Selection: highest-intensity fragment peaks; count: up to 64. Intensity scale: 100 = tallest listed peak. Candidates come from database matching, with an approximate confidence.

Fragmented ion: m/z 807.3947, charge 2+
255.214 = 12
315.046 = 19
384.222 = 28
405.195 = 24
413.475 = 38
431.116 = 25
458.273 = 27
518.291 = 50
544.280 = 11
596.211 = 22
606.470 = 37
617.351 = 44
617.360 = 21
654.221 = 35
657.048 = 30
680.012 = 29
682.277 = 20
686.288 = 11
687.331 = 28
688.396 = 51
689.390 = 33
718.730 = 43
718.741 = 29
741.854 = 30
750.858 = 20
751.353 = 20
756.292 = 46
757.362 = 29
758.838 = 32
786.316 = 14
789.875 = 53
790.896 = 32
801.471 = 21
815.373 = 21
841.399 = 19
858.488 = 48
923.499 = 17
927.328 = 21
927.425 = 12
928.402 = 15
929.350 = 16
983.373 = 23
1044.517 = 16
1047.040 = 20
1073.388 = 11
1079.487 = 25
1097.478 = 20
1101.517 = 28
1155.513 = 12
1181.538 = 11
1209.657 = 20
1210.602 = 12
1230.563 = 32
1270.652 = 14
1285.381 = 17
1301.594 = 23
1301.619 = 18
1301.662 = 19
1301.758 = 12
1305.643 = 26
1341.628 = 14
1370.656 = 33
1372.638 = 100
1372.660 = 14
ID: IQAAEY(ph)GLAVLEEK - confident
Calculated monoisotopic mass: 1612.7750 Da
Precursor mass error: -0.1 ppm
Explained intensity: 36%
Backbone bonds with an ion: 11 of 13
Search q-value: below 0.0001
Observed mass: 1612.775 Da
Order not shown by the fragments: E12-K14
Peak labels: b4 = 384.222 | y3 = 405.195 | y4 = 518.291 | y5 = 617.351 | y6 = 688.396 | y13-H2O²⁺ = 741.854 | y13²⁺ = 750.858 | y13²⁺+i = 751.353 | b6 = 756.292 | y7 = 801.471 | y8 = 858.488 | b10-NH3 = 1079.487 | y9 = 1101.517 | y10 = 1230.563 | y11 = 1301.594 | y12 = 1372.638

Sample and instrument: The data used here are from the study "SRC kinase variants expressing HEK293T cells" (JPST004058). The sample is from Homo sapiens. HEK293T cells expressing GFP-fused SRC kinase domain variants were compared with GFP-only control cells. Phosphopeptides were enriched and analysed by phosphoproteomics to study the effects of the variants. Experimental condition: strain: HEK293T; material: cell lysate; extract: TiO2 phosphopeptide enrichment. Protease: trypsin.